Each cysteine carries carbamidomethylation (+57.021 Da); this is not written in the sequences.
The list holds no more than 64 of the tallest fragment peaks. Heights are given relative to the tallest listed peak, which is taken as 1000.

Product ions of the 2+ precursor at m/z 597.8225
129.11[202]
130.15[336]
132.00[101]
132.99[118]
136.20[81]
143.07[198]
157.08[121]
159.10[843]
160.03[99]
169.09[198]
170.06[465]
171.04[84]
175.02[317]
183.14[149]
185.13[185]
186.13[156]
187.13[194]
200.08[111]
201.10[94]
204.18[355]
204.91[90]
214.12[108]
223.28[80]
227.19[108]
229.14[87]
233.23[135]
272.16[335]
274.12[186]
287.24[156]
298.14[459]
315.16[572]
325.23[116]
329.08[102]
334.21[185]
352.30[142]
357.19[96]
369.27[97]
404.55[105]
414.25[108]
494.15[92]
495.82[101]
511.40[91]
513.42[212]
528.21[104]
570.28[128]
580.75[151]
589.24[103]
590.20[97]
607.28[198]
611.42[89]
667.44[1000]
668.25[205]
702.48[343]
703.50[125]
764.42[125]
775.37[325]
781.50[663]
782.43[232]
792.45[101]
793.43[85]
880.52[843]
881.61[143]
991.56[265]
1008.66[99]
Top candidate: WQVNPGPVAAR 0.99
PTMs: none | Precursor mass error: -0.1 ppm | Explained intensity: 46% | Backbone bonds with an ion: 7 of 10 | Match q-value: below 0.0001 | From protein: 3-phosphoshikimate 1-carboxyvinyltransferase (aroA, I7FZ07) | Protein's organism: Mycolicibacterium smegmatis | Order not fixed by the main ion series: P7-A10
Fragment assignments: 157.08 -> y1-H2O+ | 175.02 -> y1+ | 229.14 -> y2-NH3+ | 287.24 -> a2+ | 298.14 -> b2-NH3+ | 315.16 -> b2+ | 334.21 -> y7++ | 414.25 -> b3+ | 513.42 -> y5+ | 528.21 -> b4+ | 570.28 -> y6+ | 607.28 -> b5-H2O+ | 667.44 -> y7+ | 668.25 -> y7+ isotope | 764.42 -> y8-NH3+ | 781.50 -> y8+ | 782.43 -> y8+ isotope | 880.52 -> y9+ | 881.61 -> y9+ isotope | 991.56 -> y10-NH3+ | 1008.66 -> y10+

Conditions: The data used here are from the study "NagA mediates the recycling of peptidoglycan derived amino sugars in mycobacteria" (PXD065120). Organism: Mycolicibacterium smegmatis. Conditions of this sample: material: whole cells; medium: Middlebrook 7H9; time: mid-exponential phase (OD600 0.8); genotype: wild type. Proteins were cut into peptides with trypsin. MS instrument: Orbitrap Fusion. Fragment m/z values are accurate only to about 0.5.